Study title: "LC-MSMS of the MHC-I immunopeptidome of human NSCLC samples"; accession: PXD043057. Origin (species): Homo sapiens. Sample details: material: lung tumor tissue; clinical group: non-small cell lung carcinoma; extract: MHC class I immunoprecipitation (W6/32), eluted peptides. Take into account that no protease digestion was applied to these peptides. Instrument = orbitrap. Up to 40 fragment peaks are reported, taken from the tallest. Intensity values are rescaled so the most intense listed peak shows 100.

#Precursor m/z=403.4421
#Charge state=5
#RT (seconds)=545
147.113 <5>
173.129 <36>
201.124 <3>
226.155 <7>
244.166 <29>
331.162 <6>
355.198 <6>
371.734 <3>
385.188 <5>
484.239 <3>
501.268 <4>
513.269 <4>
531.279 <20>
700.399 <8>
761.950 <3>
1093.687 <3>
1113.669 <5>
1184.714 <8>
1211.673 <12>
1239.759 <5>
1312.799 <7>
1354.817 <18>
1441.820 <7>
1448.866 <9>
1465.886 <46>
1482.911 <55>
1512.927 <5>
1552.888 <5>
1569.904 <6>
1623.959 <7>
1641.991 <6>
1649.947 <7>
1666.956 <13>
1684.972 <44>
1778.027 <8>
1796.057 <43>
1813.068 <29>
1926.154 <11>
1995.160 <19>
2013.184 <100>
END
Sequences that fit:
1. SLKSDKKRKLEAKQEPK - very high
Formula: C87H157N27O27 | Error: -0.1 ppm | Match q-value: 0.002 | Stretches of unproven order: S4-D5, K7-E11, A12-K13, Q14-E15
Identified fragments:
- y1 +K, 147.113
- y2 +P, 244.166
- y4 +QE, 501.268
- y6 +AK, 700.399
- y11, 1354.817
- y12 +K, 1482.911
- y14 +SD, 1684.972
- y15 +K, 1813.068
- y16 +L, 1926.154
- b2 +SL, 201.124
- b5 +KSD, 531.279
- b13, 1512.927
- y2-H2O, 226.155
- y3-H2O, 355.198
- y4-NH3, 484.239
- y12-NH3, 1465.886
- y14-H2O, 1666.956
- y15-NH3, 1796.057
- b5-H2O, 513.269
- b14-NH3, 1623.959
- a2, 173.129
- precursor, 2013.184
- int KSD, 331.162